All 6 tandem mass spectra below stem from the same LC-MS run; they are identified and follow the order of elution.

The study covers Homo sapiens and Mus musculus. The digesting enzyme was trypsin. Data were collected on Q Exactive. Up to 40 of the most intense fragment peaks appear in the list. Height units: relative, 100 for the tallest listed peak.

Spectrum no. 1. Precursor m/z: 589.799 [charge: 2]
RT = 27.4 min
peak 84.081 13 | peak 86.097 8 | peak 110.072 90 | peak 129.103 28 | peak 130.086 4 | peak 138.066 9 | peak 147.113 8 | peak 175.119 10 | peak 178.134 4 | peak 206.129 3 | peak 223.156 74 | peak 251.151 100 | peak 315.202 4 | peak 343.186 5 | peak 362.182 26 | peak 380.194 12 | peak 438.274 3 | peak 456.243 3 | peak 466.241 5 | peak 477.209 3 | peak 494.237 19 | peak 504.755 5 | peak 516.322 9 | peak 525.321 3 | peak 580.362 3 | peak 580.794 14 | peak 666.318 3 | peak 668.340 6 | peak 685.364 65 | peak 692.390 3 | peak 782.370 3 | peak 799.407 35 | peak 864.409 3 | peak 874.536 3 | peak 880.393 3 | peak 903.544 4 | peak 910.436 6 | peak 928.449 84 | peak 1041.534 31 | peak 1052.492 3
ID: HLENPPTSQR
How sure: 99%
Assignments: y1 = 175.12 | y6 = 685.36 | y6 2+ = 343.19 | y7 = 799.41 | y8 = 928.45 | y9 = 1041.53 | b2 = 251.15 | b3 = 380.19 | b4 = 494.24 | y6-NH3 = 668.34 | y8-H2O = 910.44 | b3-H2O = 362.18 | b4-NH3 = 477.21 | a2 = 223.16 | a4 = 466.24 | precursor-H2O 2+ = 580.79 | immonium L/I = 86.10 | immonium H = 110.07

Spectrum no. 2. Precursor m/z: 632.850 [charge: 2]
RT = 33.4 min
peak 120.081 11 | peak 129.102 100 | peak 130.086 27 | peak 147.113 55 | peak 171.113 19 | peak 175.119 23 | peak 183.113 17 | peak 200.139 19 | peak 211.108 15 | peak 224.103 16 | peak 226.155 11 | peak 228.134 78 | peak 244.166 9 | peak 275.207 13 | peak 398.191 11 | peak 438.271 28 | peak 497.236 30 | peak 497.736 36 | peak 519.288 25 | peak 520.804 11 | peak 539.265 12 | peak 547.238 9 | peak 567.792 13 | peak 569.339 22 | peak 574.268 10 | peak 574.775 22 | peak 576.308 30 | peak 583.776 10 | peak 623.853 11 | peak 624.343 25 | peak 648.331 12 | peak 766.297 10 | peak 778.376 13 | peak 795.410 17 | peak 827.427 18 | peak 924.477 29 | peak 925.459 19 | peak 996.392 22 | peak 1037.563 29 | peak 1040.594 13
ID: LNLENKDYKK
How sure: 99%
Assignments: y1 = 147.11 | y2 = 275.21 | y3 = 438.27 | y7 = 924.48 | y8 = 1037.56 | y8 2+ = 519.29 | y9 2+ = 576.31 | b2 = 228.13 | b7 = 827.43 | y1-H2O = 129.10 | y1-NH3 = 130.09 | y9-NH3 2+ = 567.79 | b2-NH3 = 211.11 | a2 = 200.14

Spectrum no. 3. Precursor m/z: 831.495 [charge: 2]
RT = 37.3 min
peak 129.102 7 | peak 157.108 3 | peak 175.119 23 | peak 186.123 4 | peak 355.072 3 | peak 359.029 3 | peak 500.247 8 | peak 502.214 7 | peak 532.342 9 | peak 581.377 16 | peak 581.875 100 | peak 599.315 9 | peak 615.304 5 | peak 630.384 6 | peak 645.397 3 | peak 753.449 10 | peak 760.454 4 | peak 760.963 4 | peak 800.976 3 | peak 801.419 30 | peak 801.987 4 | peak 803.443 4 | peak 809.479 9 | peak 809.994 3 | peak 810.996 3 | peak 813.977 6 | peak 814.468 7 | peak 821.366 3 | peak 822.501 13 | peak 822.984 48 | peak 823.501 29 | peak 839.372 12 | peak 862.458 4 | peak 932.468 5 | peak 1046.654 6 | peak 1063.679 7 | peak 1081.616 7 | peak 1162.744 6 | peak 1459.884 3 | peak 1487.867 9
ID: AAGKGDVPTKRPPVLR
How sure: 90%
Assignments: y1 = 175.12 | y5 = 581.38 | y9 = 1063.68 | y9 2+ = 532.34 | y10 = 1162.74 | y10 2+ = 581.88 | y14 2+ = 760.45 | b6 = 500.25 | b7 = 599.32 | b11 = 1081.62 | b15 = 1487.87 | y1-H2O = 157.11 | y9-NH3 = 1046.65 | y11-H2O 2+ = 630.38 | a15 = 1459.88 | precursor-NH3 2+ = 822.98 | int. GK = 186.12

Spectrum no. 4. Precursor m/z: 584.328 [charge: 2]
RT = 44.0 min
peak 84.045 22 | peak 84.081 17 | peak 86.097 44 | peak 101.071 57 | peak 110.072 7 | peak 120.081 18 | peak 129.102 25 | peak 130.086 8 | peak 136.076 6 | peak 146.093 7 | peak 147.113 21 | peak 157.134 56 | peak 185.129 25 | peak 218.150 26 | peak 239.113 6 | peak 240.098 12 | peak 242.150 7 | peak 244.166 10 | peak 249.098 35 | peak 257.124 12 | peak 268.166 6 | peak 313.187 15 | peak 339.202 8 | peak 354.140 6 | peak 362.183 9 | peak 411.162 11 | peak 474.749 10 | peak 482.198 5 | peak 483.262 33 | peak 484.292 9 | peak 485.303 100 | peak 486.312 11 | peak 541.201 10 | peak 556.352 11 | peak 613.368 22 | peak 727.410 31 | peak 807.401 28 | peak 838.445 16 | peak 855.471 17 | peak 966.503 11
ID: ALQQNGAPGIAK
How sure: 99%
Assignments: y1 = 147.11 | y2 = 218.15 | y7 = 613.37 | y8 = 727.41 | y9 = 855.47 | b2 = 185.13 | b3 = 313.19 | y1-H2O = 129.10 | y1-NH3 = 130.09 | y9-NH3 = 838.45 | y10-NH3 = 966.50 | a2 = 157.13 | int. LQ = 242.15 | int. QQ = 257.12 | int. PGI = 268.17 | int. APGI = 339.20 | immonium Q-NH3 = 84.05 | immonium K-NH3 = 84.08 | immonium L/I = 86.10 | immonium Q = 101.07

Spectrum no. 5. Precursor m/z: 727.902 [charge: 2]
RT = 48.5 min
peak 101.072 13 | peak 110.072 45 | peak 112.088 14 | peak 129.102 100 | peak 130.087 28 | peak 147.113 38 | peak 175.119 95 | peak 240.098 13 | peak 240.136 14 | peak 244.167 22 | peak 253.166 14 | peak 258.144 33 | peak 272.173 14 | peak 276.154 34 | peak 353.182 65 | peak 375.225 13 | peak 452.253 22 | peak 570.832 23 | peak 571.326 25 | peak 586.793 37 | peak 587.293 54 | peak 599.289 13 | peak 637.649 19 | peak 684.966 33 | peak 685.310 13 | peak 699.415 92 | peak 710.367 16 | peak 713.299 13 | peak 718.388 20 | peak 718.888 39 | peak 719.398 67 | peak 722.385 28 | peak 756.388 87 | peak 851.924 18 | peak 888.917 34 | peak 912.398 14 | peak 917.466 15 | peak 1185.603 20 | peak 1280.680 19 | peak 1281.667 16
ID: LRLEEDKPAVER
How sure: 90%
Assignments: y1 = 175.12 | y5 = 571.33 | y6 = 699.42 | y10 = 1185.60 | b6 = 756.39 | b11 = 1280.68 | b2-NH3 = 253.17 | precursor-H2O 2+ = 718.89 | precursor-NH3 2+ = 719.40 | immonium R-NH3 = 112.09

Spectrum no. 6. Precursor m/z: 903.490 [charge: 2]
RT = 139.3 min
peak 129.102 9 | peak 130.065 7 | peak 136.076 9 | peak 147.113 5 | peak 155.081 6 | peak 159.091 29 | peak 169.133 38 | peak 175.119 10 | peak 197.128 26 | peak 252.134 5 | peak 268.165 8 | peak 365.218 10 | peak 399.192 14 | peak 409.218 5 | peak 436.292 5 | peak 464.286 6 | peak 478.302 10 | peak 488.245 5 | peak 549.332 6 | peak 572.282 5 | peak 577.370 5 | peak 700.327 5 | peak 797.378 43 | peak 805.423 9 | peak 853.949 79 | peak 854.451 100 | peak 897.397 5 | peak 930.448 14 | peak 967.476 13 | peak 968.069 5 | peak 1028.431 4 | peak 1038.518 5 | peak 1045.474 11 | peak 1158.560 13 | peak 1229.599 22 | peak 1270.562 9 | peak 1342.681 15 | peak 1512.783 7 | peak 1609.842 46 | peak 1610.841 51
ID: VPPGLLALDNMLYFSR
How sure: 90%
Assignments: y1 = 175.12 | y3 = 409.22 | y4 = 572.28 | y7 = 930.45 | y8 = 1045.47 | y9 = 1158.56 | y10 = 1229.60 | y11 = 1342.68 | y13 = 1512.78 | y14 = 1609.84 | y14 2+ = 805.42 | y15 2+ = 853.95 | b2 = 197.13 | b5 = 464.29 | b6 = 577.37 | a2 = 169.13 | a5 = 436.29 | int. PG = 155.08 | int. PPG = 252.13 | int. PGL = 268.17 | int. PPGL = 365.22 | int. PPGLL = 478.30 | immonium Y = 136.08 | y15 2+ 13C = 854.45 | y14 13C = 1610.84